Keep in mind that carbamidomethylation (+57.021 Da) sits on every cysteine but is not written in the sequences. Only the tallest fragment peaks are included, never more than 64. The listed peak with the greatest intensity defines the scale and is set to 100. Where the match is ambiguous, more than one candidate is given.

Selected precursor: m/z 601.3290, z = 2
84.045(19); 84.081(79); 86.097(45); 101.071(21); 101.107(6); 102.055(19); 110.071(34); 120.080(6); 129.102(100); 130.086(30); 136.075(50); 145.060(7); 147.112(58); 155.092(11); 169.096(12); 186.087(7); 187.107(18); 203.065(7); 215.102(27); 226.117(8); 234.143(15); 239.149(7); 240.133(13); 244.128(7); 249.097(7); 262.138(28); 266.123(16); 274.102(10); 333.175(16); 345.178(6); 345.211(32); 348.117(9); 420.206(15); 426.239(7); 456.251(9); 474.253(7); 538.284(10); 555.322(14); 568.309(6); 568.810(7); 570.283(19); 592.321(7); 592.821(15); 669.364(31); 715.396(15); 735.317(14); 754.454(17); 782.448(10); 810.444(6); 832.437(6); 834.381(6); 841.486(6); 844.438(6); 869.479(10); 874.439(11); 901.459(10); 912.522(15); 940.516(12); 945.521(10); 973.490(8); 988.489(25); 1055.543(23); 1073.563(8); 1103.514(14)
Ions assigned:
mz,ion
147.112,y1 +K
262.138,y2 +D
333.175,y3 +A
420.206,y4 +S
456.251,b4
555.322,b5 +V
669.364,b6 +N
782.448,b7 +L
869.479,b8 +S
940.516,b9 +A
1055.543,b10 +D
129.102,y1-H2O
130.086,y1-NH3
244.128,y2-H2O
239.149,b2-NH3
426.239,b8-H2O++
754.454,a7
841.486,a8
912.522,a9
592.321,precursor-H2O++
274.102,int(SAD)
84.045,Imm-E-H2O
84.081,Imm-K-NH3
86.097,Imm-L/I
101.107,Imm-K
102.055,Imm-E
Call: RVEAVNLSADK
Conf.: 99%
Modified residues: none
Calculated mass: 1200.6463 Da
Precursor mass error: -2.3 ppm
Intensity explained: 54%
Bond coverage: 7 of 10
Measured neutral mass: 1200.643 Da
Residues the ladder does not order: R1-A4

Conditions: This sample is of Sparus aurata origin. Experimental condition: material: skin mucus; treatment: hypoxia. Proteins were cut into peptides with trypsin. Spectra from Q Exactive.